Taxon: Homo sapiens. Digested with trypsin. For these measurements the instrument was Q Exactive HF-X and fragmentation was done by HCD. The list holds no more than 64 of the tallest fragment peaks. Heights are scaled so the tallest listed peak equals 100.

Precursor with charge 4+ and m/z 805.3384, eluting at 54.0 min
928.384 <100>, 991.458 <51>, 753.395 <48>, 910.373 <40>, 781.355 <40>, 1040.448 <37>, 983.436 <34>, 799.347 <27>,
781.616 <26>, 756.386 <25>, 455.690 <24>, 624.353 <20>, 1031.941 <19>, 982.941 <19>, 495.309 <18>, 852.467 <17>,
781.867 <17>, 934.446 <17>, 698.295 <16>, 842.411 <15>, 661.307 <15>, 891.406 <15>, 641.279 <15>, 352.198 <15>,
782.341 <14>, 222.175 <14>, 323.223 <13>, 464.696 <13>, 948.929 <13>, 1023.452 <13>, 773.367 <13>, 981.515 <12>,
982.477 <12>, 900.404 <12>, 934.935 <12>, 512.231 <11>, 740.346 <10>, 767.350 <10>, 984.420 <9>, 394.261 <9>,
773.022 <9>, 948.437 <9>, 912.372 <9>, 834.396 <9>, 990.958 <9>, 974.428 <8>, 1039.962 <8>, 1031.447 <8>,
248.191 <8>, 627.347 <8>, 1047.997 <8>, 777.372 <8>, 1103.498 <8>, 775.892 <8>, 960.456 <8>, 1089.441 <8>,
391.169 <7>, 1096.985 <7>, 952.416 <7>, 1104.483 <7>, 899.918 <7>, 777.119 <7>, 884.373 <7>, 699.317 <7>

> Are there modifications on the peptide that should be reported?
Yes. What should be reported: carbamidomethylation on C4, phosphorylation on S11, phosphorylation on S17, a SILAC label on K18 and a SILAC label on K27.

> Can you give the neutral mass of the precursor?
The neutral mass is 3217.324 Da, from (m/z − 1.00728) × 4.

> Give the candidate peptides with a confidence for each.
TLHC(+57.02)EGTEINS(+79.97)DDEQES(+79.97)K(+4.03)EVEETATAK(+4.03)
Confidence in the match: secure

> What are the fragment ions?
222.175 -> y2 +AK(+4.03), 323.223 -> y3 +T, 394.261 -> y4 +A, 495.309 -> y5 +T, 624.353 -> y6 +E, 753.395 -> y7 +E, 852.467 -> y8 +V, 981.515 -> y9 +E, 891.406 -> y15++, 948.929 -> y16++ +D, 1089.441 -> y18++ +NS(+79.97), 352.198 -> b3 +TLH, 512.231 -> b4 +C(+57.02), 641.279 -> b5 +E, 698.295 -> b6 +G, 799.347 -> b7 +T, 928.384 -> b8 +E, 464.696 -> b8++, 842.411 -> y15-H3PO4++, 899.918 -> y16-H3PO4++, 983.436 -> y17-H3PO4++, 1040.448 -> y18-H3PO4++, 1096.985 -> y19-H3PO4++, 391.169 -> b7-H2O++, 910.373 -> b8-H2O, 455.690 -> b8-H2O++, 1023.452 -> b9-H2O

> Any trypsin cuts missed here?
None present.